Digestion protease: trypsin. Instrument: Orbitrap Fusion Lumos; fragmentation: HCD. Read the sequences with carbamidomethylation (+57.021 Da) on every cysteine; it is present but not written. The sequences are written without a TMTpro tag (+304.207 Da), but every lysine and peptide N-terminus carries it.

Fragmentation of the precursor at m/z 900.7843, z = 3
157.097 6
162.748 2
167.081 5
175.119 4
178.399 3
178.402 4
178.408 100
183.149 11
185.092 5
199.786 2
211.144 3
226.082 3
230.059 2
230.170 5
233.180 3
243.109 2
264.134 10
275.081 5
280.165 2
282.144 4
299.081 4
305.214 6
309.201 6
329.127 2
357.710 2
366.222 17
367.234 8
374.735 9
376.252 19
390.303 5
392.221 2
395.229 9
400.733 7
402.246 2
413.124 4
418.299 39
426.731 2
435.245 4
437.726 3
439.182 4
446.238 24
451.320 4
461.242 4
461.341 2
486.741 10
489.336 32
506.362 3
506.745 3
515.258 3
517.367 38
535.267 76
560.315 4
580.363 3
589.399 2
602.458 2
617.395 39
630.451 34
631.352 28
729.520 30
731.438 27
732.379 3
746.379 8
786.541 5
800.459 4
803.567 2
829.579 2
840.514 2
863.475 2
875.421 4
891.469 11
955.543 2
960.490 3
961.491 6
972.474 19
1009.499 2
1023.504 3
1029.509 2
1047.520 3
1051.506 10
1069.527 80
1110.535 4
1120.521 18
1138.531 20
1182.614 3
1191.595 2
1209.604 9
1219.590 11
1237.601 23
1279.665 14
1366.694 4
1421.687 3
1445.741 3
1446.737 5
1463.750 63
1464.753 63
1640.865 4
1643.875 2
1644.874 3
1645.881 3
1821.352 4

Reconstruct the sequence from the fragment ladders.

Since the precursor at m/z 900.7843 has charge 3+, its neutral mass is 2699.331 Da.

The y series is read from the C-terminus and starts from water plus a proton (19.018):
y1 175.119: +156.101 = R
y 402.246: +227.127 = a mass that would fit A + R, or L/I + N, or Q + V
y 560.315: +158.069 = a mass that would fit A + S, or G + T
y 631.352: +71.037 = A
y 746.379: +115.027 = D
y 875.421: +129.042 = E
y 972.474: +97.053 = P
y 1069.527: +97.053 = P
y 1182.614: +113.087 = L/I
y 1279.665: +97.051 = P
y 1366.694: +87.029 = S
y 1463.750: +97.056 = P
What remains between the final y ion and the whole peptide (MH+)? 1236.59 = an unresolved gap

Take a proton (1.007) as the start and read the b series from the N-terminus:
b1 376.252: +375.245 = A with the terminal +304.21
b2 489.336: +113.084 = L/I
b3 617.395: +128.059 = Q
b4 731.438: +114.043 = N
b5 891.469: +160.031 = C(+57.02)
b6 1051.506: +160.037 = C(+57.02)
b7 1138.531: +87.025 = S
b8 1237.601: +99.070 = V
b10 1421.687: +184.086 = a mass that would fit P + S

Reading, N- to C-terminus: ALQNCCSVPSPLPPEDA[158.069][227.127]R (unresolved stretches are given as masses). Each L may be isoleucine.

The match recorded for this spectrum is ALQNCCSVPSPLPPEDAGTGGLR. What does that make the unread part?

Gap 158.069 -> GT (158.069)
Gap 227.127 -> GGL (227.127)
Whole peptide: calculated 2699.333 Da, measured 2699.331.

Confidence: very strong, 99%
Peak labels:
157.097 → PS-28 internal
167.081 → PS-18 internal
175.119 → y(1)
183.149 → PL-28 internal
185.092 → PS internal
211.144 → PL internal
243.109 → QN internal
264.134 → PSP-18 internal
275.081 → NC internal
282.144 → PSP internal
305.214 → tag ion
376.252 → b(1)
395.229 → PSPL internal
402.246 → y(4)
439.182 → PPED internal
461.341 → a(2)
486.741 → y(10)(2+)
489.336 → b(2)
535.267 → y(11)(2+)
560.315 → y(6)
589.399 → a(3)
617.395 → b(3)
631.352 → y(7)
731.438 → b(4)
732.379 → y(15)(2+)
746.379 → y(8)
863.475 → a(5)
875.421 → y(9)
891.469 → b(5)
972.474 → y(10)
1023.504 → a(6)
1051.506 → b(6)
1069.527 → y(11)
1110.535 → a(7)
1120.521 → b(7)-18
1138.531 → b(7)
1182.614 → y(12)
1209.604 → a(8)
1219.590 → b(8)-18
1237.601 → b(8)
1279.665 → y(13)
1366.694 → y(14)
1421.687 → b(10)
1445.741 → y(15)-18
1446.737 → y(15)-18+i
1463.750 → y(15)
1464.753 → y(15)+i